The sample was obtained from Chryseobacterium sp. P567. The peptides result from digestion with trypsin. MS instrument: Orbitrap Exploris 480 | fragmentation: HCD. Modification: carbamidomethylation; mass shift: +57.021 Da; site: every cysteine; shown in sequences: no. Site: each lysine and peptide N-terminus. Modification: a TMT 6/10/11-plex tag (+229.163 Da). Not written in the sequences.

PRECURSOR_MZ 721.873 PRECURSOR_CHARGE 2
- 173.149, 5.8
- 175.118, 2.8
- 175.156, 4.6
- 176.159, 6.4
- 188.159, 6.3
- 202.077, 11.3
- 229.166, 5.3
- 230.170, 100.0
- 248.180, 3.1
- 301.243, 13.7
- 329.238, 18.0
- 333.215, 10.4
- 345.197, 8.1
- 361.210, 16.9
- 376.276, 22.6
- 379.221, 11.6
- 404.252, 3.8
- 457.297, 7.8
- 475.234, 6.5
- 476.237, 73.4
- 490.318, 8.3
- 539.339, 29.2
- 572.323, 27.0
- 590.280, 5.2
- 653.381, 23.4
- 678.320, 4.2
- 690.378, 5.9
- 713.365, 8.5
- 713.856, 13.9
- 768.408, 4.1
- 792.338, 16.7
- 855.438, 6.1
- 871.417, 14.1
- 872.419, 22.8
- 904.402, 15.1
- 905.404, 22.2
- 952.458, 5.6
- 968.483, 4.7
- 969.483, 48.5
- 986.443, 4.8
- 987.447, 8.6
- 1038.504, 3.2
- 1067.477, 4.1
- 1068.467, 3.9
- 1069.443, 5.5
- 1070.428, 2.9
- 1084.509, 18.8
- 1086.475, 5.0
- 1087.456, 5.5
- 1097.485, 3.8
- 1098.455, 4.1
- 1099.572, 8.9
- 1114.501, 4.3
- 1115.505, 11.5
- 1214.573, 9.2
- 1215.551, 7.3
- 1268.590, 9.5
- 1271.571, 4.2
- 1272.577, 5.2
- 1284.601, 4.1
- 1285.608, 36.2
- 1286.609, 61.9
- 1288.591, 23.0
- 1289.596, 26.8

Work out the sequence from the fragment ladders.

With m/z 721.873 and charge 2+, the precursor has a neutral mass of 1441.731 Da.

y series, reading in from the C-terminus, initial value water plus a proton (19.018):
y1 376.276: +357.258 = K(+229.16)
y2 539.339: +163.063 = Y
y ion 871.417: +332.078 = an unread stretch
y ion 986.443: +115.026 = D
y ion 1114.501: +128.058 = Q
MH+ - last y ion: 328.24 = V with the terminal +229.16

In the b series, reading runs from the N-terminus and begins at a proton (1.007):
b1 329.238: +328.231 = V with the terminal +229.16
b2 457.297: +128.059 = Q
b3 572.323: +115.026 = D
b ion 904.402: +332.079 = an unread stretch
End of the b ladder to MH+ - H2O: 520.33 = tentatively K(+229.16) + Y, order unknown

What the steps support is VQD<332.079>YK; they leave the rest open.

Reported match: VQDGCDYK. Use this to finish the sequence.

GC[+57.0215]D accounts for the 332.079 gap (calc. 332.079).
The peptide's calculated mass is 1441.728 Da.

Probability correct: 99%
Assigned peaks: 230.170 [cleaved tag], 301.243 [a1], 329.238 [b1], 376.276 [y1], 457.297 [b2], 539.339 [y2], 572.323 [b3], 871.417 [y5], 904.402 [b6], 986.443 [y6], 1097.485 [y7-17], 1114.501 [y7]